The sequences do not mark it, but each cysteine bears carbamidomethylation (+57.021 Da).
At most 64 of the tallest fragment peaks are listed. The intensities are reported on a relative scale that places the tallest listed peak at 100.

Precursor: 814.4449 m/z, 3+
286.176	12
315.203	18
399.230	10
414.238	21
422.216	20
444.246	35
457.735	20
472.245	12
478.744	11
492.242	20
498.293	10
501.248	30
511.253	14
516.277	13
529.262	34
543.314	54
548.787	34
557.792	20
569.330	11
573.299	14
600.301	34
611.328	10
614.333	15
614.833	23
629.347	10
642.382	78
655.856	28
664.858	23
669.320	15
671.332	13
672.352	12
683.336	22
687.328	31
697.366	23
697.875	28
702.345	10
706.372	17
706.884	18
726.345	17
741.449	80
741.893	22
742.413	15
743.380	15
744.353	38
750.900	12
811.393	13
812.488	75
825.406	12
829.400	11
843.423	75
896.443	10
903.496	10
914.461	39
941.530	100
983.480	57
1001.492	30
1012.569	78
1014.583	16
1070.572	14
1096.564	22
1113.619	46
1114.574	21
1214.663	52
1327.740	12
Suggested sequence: TALQDASGVASLLTTAEAVVVEAPK 99%
Modifications: none
Elemental formula: C106H181N27O38
Mass error: +2.8 ppm
Intensity explained: 65%
Bond coverage: 20 of 24
What each peak is: 315.203 -> y3, 444.246 -> y4, 543.314 -> y5, 642.382 -> y6, 741.449 -> y7, 812.488 -> y8, 941.530 -> y9, 1012.569 -> y10, 1113.619 -> y11, 1214.663 -> y12, 1327.740 -> y13, 286.176 -> b3, 414.238 -> b4, 529.262 -> b5, 600.301 -> b6, 687.328 -> b7, 744.353 -> b8, 843.423 -> b9, 914.461 -> b10, 1001.492 -> b11, 1114.574 -> b12, 511.253 -> b5-H2O, 669.320 -> b7-H2O, 726.345 -> b8-H2O, 825.406 -> b9-H2O, 896.443 -> b10-H2O, 983.480 -> b11-H2O, 1096.564 -> b12-H2O

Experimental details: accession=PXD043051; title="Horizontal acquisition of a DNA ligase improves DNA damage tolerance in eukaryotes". The sample was taken from Adineta vaga. Sample details: material: whole animal soluble protein extract. Protein cleavage by trypsin. Acquisition instrument: timsTOF Pro.